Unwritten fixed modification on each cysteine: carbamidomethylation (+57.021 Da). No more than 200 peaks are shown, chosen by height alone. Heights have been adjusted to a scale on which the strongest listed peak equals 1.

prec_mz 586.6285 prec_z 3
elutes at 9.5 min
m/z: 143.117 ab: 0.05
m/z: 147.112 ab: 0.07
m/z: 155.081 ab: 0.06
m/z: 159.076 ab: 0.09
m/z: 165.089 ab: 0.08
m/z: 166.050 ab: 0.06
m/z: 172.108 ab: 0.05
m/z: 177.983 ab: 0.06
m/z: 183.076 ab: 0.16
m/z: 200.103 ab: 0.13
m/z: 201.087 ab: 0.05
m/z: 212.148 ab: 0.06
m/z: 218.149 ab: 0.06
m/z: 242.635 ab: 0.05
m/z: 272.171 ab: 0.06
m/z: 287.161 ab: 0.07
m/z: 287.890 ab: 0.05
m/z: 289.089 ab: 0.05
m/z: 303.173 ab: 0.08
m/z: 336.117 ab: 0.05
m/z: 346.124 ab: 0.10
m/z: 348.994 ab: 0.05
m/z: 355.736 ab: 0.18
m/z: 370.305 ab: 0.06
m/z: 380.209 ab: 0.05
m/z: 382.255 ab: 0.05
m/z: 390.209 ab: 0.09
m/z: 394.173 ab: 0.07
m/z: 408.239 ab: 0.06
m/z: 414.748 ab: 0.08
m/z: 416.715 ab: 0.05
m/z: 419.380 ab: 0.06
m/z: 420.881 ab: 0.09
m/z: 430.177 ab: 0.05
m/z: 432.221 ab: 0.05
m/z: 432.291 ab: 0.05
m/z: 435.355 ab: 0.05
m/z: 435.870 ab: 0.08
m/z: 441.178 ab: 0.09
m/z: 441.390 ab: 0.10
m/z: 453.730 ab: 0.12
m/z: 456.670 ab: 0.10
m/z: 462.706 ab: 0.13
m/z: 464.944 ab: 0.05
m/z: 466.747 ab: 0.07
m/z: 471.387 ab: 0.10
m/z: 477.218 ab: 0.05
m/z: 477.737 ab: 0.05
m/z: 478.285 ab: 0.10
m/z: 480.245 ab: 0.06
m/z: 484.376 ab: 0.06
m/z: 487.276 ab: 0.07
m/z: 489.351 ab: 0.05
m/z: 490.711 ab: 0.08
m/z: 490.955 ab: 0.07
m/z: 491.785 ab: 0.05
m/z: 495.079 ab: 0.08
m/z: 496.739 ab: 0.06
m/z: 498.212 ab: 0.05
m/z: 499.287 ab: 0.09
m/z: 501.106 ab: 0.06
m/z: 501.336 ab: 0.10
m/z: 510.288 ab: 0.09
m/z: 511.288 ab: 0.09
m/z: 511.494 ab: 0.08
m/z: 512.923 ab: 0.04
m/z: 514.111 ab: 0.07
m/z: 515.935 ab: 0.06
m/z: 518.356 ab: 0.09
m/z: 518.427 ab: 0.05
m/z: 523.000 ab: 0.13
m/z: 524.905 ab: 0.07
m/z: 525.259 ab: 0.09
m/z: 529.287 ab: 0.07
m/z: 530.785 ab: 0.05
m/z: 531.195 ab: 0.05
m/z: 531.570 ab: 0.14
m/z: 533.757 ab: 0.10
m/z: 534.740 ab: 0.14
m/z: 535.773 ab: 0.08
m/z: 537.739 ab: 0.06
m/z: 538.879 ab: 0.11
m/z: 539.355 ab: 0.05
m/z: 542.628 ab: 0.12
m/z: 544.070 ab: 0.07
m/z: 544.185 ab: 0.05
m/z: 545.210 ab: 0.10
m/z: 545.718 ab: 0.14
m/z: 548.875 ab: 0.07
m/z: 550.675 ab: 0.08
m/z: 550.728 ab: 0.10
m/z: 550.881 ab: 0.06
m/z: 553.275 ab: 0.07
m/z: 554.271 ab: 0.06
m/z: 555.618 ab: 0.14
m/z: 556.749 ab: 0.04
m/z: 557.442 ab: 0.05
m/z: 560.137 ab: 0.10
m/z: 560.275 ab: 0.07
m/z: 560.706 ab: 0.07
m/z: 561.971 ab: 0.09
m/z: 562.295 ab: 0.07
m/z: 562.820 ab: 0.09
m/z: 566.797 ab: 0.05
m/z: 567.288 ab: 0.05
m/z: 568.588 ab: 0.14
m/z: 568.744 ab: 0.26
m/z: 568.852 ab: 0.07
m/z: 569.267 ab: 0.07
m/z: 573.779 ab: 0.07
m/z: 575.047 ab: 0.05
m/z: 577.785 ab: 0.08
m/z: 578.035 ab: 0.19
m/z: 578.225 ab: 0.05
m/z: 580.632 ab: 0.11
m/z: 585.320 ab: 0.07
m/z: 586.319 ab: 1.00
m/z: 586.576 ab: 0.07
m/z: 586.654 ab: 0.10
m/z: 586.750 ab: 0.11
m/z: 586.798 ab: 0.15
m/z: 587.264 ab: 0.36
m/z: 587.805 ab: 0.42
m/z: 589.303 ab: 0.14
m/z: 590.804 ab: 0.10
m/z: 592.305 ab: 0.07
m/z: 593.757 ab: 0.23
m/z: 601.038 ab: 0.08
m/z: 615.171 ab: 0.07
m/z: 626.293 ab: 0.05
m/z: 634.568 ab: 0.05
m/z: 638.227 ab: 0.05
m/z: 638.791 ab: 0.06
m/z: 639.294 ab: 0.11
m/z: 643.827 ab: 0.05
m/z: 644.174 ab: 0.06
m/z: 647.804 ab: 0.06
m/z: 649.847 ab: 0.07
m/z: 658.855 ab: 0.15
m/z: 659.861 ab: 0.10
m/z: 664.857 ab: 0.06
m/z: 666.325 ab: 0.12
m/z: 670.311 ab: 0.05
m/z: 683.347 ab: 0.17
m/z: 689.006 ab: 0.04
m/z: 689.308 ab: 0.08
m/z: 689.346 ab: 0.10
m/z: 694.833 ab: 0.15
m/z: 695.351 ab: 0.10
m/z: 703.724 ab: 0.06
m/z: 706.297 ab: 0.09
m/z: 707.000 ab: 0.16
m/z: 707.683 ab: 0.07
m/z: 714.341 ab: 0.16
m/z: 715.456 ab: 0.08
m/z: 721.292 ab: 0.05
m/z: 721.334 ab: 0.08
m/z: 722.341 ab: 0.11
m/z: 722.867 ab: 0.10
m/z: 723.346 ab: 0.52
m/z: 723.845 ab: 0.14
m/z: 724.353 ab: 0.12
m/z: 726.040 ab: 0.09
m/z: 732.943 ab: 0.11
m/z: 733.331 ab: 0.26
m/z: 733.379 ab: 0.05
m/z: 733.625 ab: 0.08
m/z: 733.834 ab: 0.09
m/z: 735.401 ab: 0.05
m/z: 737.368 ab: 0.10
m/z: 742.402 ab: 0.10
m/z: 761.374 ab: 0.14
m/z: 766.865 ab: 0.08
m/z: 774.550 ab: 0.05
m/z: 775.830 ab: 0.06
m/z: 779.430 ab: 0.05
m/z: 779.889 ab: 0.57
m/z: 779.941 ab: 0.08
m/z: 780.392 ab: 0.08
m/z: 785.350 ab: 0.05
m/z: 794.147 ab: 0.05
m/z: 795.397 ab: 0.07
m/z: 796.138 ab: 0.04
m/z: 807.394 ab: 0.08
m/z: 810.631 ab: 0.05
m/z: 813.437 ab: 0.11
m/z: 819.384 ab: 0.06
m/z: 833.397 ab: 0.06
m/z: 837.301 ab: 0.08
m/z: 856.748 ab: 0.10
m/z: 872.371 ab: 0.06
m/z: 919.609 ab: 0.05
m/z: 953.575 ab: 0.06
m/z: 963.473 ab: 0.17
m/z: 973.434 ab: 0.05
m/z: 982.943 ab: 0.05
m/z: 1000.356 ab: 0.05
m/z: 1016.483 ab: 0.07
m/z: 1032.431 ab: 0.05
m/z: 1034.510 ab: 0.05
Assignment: AQLGGPEAAKSDETAAK(gg), likely / AQLGGPEAAK(gg)SDETAAK, unlikely
The doubt is over which residue is modified.
Source protein: Heat shock protein beta-1 (HSPB1, P04792); Neutral mass: 1756.864 Da
Interpreted peaks for the first candidate:
- y15 2+, 779.889
- y14 2+, 723.346
- y8, 963.473
- b2-NH3, 183.076
- y14-H2O 2+, 714.341
- y13 2+, 694.833
- y14 2+ isotope, 723.845
- b2, 200.103
- y14 2+ 2nd isotope, 724.353
- y12 2+, 666.325
- internal DET, 346.124
- y15 2+ isotope, 780.392
- b9, 795.397
- y10 2+, 553.275
- b12-H2O 2+, 554.271
- y9, 1034.510
- a2, 172.108

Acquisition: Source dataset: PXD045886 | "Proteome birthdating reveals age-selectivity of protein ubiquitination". The sample comes from Homo sapiens. Cleaved with trypsin. Data were collected with HCD fragmentation on Orbitrap Fusion Lumos.